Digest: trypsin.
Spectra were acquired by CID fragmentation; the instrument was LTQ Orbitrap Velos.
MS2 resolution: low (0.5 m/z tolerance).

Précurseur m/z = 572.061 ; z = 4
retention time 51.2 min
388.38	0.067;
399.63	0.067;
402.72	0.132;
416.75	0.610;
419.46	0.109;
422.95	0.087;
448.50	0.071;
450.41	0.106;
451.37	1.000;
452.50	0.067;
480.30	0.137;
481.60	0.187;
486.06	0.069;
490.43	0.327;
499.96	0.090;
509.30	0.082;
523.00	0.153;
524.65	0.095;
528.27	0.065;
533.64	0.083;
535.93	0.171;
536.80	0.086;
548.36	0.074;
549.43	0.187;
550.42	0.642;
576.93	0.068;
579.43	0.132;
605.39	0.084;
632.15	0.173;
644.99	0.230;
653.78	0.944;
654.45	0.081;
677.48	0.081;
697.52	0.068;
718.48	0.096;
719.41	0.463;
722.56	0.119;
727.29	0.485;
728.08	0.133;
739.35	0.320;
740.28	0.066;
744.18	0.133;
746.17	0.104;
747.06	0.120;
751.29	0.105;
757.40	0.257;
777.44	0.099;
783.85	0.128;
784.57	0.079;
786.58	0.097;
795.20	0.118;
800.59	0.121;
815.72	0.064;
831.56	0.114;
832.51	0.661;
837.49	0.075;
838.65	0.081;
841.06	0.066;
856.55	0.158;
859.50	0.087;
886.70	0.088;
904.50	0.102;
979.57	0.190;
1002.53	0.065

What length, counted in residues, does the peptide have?
The peptide has 15 residues.

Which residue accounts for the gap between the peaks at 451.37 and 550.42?
Gap of 99.05 observed, consistent with residue mass 99.07 for valine (V).

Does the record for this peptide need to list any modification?
Yes, list an iTRAQ 8-plex tag on the N-terminus and an iTRAQ 8-plex tag on K15.

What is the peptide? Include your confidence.
#1 [+304.2054]-NEGNIFPNPEATFVK[+304.2054] - confident

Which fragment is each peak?
y1 at 451.37; y2 at 550.42; y3 at 697.52; y6 2+ at 499.96; y9 2+ at 653.78; y10 2+ at 727.29; y12 2+ at 841.06; b4 at 719.41; b5 at 832.51; b5 2+ at 416.75; b6 at 979.57; b6 2+ at 490.43; b12 2+ at 795.20; b13-H2O 2+ at 859.50; b3 or y8 2+ at 605.39; y1 M+1 at 452.50

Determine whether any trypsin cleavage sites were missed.
No site was missed.

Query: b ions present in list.
b4, b5, b6 and b12.

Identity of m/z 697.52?
The ion y3 gives the peak at m/z 697.52; it corresponds to the last 3 residues (FVK), charge 1+.

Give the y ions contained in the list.
y1, y2, y3, y6, y9, y10 and y12.